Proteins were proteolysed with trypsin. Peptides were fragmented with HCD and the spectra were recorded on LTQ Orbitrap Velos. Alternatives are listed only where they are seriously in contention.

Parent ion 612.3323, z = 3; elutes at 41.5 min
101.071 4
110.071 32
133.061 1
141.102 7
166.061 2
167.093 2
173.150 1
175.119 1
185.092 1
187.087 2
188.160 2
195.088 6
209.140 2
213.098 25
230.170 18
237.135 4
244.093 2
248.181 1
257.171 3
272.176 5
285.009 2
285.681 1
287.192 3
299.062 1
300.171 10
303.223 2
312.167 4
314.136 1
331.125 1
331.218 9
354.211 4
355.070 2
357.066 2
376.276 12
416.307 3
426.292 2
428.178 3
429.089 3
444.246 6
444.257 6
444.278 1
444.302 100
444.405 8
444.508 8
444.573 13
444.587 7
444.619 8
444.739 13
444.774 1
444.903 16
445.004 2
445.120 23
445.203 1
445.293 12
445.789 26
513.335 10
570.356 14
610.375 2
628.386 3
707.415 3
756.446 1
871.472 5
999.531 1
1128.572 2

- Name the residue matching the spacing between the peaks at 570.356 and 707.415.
  They sit 137.059 apart, and that matches histidine (H) (residue mass 137.059).

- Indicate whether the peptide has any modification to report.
  Yes, it carries a TMT 6/10/11-plex tag on the N-terminus and a TMT 6/10/11-plex tag on K12.

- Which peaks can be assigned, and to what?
  376.276 (y1+), 513.335 (y2+), 257.171 (y2++), 570.356 (y3+), 285.681 (y3++), 707.415 (y4+), 354.211 (y4++), 331.218 (b1+), 444.302 (b2+), 628.386 (b4+), 756.446 (b5+), 871.472 (b6+), 999.531 (b7+), 1128.572 (b8+), 426.292 (b2-H2O+), 610.375 (b4-H2O+), 303.223 (a1+), 416.307 (a2+), 167.093 (int. HG-CO), 185.092 (int. PS), 195.088 (int. HG), 244.093 (int. QD), 331.125 (int. SQD), 428.178 (int. PSQD), 101.071 (imm. Q), 110.071 (imm. H), 230.170 (cleaved tag)

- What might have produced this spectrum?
  #1 (tmt)-TIPSQDQEHGHK(tmt), 99%

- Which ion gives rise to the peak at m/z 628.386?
  Ion: b4+. m/z: 628.386. Corresponds to the first 4 residues (TIPS), charge 1+.

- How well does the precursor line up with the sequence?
  By calculation the m/z is 612.3319, which means an error of +0.6 ppm.